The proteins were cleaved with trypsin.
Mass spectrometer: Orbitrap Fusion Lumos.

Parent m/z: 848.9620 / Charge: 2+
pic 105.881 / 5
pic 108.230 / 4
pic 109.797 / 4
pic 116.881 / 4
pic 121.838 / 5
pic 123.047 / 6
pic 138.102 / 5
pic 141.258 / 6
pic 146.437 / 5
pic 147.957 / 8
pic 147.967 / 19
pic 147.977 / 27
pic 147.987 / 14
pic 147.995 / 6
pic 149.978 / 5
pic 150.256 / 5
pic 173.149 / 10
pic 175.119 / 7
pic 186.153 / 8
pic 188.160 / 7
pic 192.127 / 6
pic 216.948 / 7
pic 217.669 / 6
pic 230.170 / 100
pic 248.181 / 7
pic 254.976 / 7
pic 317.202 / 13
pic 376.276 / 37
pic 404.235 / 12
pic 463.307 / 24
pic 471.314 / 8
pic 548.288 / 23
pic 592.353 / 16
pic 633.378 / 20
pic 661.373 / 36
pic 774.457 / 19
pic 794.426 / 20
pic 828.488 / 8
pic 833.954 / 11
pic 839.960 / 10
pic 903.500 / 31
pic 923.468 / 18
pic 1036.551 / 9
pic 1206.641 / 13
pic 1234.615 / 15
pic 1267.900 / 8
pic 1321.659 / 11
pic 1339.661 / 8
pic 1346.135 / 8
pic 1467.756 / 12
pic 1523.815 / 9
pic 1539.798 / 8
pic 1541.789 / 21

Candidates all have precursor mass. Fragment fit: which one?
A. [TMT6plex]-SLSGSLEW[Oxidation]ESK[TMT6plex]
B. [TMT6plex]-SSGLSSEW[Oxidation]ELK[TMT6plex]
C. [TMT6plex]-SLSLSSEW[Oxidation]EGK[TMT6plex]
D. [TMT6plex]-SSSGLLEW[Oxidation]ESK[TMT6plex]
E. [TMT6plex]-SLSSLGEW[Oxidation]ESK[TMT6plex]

The answer is D. Matched b and y ion counts: 12 for A, 6 for B, 3 for C, 14 for D and 10 for E.

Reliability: 0.90
Identified fragments:
intact tag: 230.170
y1: 376.276
b5: 661.373
b7: 903.500
y2: 463.307
b4: 548.288
a5: 633.378
y4: 794.426
b6: 774.457
y5: 923.468
y3: 592.353
b9: 1234.615
b1: 317.202
b2: 404.235
b10: 1321.659
parent-H2O++: 839.960
y6: 1036.551